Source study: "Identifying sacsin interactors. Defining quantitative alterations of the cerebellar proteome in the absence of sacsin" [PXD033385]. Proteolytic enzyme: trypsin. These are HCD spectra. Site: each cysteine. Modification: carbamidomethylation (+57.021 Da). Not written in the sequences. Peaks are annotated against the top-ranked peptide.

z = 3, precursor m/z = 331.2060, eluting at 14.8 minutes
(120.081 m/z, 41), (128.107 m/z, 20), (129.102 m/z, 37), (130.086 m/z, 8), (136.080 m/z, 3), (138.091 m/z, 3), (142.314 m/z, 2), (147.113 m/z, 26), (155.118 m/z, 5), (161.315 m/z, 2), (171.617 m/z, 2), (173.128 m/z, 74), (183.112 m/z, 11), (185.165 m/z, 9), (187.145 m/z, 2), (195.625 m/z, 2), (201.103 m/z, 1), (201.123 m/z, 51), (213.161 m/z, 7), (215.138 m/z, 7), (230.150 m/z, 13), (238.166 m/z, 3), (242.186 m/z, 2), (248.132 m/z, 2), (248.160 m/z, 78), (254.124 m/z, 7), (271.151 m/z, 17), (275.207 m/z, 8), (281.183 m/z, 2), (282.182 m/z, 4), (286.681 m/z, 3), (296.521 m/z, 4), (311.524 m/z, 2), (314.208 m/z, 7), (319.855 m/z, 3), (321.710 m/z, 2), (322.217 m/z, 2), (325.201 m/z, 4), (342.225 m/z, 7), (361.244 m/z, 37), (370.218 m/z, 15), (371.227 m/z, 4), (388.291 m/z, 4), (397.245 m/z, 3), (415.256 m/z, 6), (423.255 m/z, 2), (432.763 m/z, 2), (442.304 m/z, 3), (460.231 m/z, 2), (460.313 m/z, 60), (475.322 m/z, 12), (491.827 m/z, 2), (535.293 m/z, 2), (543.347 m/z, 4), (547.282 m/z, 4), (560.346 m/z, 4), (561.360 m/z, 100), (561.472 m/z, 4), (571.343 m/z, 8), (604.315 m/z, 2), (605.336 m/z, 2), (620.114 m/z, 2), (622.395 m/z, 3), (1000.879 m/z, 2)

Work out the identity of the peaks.
147.113: y(1), 275.207: y(2), 388.291: y(3), 475.322: y(4), 238.166: y(4) 2+, 622.395: y(5), 271.151: b(2), 136.080: b(2) 2+, 370.218: b(3), 604.315: b(5), 423.255: b(7) 2+, 129.102: y(1)-H2O, 130.086: y(1)-NH3, 254.124: b(2)-NH3, 342.225: a(3), 325.201: precursor-H2O 3+, 120.081: imm. F

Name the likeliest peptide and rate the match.
NRVFSLKK
Confidence: 0.99

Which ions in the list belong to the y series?
y1, y2, y3, y4 and y5.

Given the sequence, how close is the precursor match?
m/z calculated: 331.2064. Resulting error: -1.3 ppm.